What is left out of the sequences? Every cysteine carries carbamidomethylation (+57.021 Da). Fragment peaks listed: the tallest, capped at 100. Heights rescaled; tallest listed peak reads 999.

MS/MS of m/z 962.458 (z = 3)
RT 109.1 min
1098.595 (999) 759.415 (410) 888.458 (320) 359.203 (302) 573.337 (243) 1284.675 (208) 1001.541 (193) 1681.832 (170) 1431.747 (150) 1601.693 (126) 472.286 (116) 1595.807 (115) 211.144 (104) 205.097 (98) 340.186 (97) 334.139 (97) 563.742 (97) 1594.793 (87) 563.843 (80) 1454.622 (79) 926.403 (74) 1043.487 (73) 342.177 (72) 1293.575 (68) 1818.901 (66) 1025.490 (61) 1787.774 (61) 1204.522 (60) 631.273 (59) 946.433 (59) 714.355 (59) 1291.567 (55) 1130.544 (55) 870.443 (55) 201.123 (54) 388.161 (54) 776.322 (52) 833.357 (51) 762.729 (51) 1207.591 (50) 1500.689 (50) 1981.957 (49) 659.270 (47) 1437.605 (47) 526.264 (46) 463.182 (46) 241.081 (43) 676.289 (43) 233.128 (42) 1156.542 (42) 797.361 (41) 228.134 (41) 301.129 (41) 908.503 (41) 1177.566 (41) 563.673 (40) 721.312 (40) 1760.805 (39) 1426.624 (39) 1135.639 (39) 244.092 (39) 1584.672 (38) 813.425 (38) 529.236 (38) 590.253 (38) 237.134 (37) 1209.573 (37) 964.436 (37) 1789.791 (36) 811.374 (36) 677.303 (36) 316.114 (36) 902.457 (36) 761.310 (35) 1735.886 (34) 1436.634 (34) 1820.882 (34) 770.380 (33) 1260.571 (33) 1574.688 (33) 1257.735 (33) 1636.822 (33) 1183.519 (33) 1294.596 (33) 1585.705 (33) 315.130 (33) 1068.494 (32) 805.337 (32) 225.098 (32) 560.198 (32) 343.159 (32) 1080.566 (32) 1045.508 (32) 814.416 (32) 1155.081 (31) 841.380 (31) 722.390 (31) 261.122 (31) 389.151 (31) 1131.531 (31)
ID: FGEENVEVYHSYFWPLEWTIPSR (99%)
Formula: C138H185N31O38; Theoretical neutral mass: 2884.3497 Da; Bonds covered: 19 of 22; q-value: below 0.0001; Observed mass: 2884.352 Da; Stretches of unproven order: F1-G2, P21-R23
Annotated peaks: 359.203 -> y3 | 472.286 -> y4 | 573.337 -> y5 | 759.415 -> y6 | 888.458 -> y7 | 1001.541 -> y8 | 1098.595 -> y9 | 1284.675 -> y10 | 1431.747 -> y11 | 1594.793 -> y12 | 1681.832 -> y13 | 1818.901 -> y14 | 1981.957 -> y15 | 1155.081 -> y18(2+) | 205.097 -> b2 | 334.139 -> b3 | 463.182 -> b4 | 676.289 -> b6 | 805.337 -> b7 | 1204.522 -> b10 | 1291.567 -> b11 | 1454.622 -> b12 | 1601.693 -> b13 | 1787.774 -> b14 | 342.177 -> y3-17 | 228.134 -> y4-17(2+) | 870.443 -> y7-18 | 560.198 -> b5-17 | 659.270 -> b6-17 | 1437.605 -> b12-17 | 1584.672 -> b13-17 | 1426.624 -> a12 | 211.144 -> PL internal | 225.098 -> HS internal | 244.092 -> EN internal | 301.129 -> YH internal | 316.114 -> GEE internal | 340.186 -> PLE internal | 343.159 -> ENV internal | 388.161 -> YHS internal | 526.264 -> WPLE internal | 1595.807 -> y12 iso1

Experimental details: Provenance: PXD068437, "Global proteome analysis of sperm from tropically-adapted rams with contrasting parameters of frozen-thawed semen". The sample originates from Ovis aries. Recorded for this sample: strain: hair sheep. Proteolysis was carried out with trypsin. Instrument for these spectra: Q Exactive Plus.